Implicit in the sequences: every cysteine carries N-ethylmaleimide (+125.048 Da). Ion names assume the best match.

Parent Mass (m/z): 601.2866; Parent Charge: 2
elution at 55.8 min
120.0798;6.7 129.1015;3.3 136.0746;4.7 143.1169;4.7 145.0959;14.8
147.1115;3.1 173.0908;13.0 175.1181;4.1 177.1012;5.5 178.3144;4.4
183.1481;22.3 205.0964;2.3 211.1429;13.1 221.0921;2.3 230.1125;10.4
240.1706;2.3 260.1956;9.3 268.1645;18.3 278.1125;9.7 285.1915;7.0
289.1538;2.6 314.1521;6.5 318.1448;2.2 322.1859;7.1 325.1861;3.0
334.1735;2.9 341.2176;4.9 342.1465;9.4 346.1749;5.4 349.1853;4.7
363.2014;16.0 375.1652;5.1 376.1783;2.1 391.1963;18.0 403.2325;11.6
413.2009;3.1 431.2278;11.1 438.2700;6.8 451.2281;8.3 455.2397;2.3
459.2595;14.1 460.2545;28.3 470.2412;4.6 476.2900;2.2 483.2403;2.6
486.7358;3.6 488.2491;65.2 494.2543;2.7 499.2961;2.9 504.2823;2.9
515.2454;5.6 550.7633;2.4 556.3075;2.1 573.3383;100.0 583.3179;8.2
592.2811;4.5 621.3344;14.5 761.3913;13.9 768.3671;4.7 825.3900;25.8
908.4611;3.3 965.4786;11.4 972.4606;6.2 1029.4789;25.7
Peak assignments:
175.12 → y_1
322.19 → y_2
451.23 → y_3
621.33 → y_5
768.37 → y_6
825.39 → y_7
413.20 → y_7^2
972.46 → y_8
486.74 → y_8^2
1029.48 → y_9
515.25 → y_9^2
550.76 → y_10^2
173.09 → b_2
230.11 → b_3
376.18 → y_6-17^2
761.39 → y_7-64
908.46 → y_8-64
965.48 → y_9-64
483.24 → y_9-64^2
145.10 → a_2
592.28 → p-18^2
318.14 → M(+15.99)GL internal
120.08 → immonium F
Top candidate: TAGFGM(+15.99)GLEFR - weak; alternatively TAGFGM(+15.99)GIEFR - weak
Neutral mass: 1200.559 Da

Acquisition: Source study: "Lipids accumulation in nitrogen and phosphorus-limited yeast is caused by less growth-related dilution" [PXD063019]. The study's record names Yarrowia lipolytica and Rhodotorula toruloides. Recorded for this sample: strain: IFO0880; material: cells; method: label-free data-dependent acquisition, Orbitrap Fusion Lumos. Digestion: trypsin. Peptides were fragmented with HCD.